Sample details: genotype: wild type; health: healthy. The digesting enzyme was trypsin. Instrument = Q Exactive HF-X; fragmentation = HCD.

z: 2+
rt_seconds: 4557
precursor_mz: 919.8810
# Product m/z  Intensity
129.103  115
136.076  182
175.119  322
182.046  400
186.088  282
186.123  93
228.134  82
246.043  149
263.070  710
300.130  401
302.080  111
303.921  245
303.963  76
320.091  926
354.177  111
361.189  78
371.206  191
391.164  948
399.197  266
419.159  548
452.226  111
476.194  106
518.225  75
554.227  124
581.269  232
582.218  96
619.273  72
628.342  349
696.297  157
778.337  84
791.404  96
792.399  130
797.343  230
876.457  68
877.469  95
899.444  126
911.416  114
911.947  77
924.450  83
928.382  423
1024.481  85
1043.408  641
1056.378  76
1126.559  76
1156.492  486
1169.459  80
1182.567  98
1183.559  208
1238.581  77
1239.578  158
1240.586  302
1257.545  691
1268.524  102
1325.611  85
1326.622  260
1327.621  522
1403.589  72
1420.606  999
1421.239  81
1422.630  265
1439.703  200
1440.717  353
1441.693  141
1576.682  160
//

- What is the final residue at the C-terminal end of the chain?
  Arginine [R].

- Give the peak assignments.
  1420.606 [y11], 391.164 [a4], 320.091 [b3], 263.070 [b2], 1257.545 [y10], 1043.408 [y8], 419.159 [b4], 1156.492 [y9], 928.382 [y7], 175.119 [y1], 581.269 [y4], 797.343 [y6], 136.076 [imm(Y)], 1576.682 [y13], 696.297 [y5], 554.227 [a5], 452.226 [y3], 302.080 [b3-H2O], 582.218 [b5], 778.337 [b7-H2O], 518.225 [b5-CH4SO], 1403.589 [y11-NH3], 619.273 [b6-CH4SO]

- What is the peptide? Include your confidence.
  DM[Oxidation]GVYTLDMTDENYR - high

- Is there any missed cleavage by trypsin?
  No missed sites.

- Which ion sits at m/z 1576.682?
  m/z 1576.682 = y13; the last 13 residues (GVYTLDMTDENYR), charge 1+.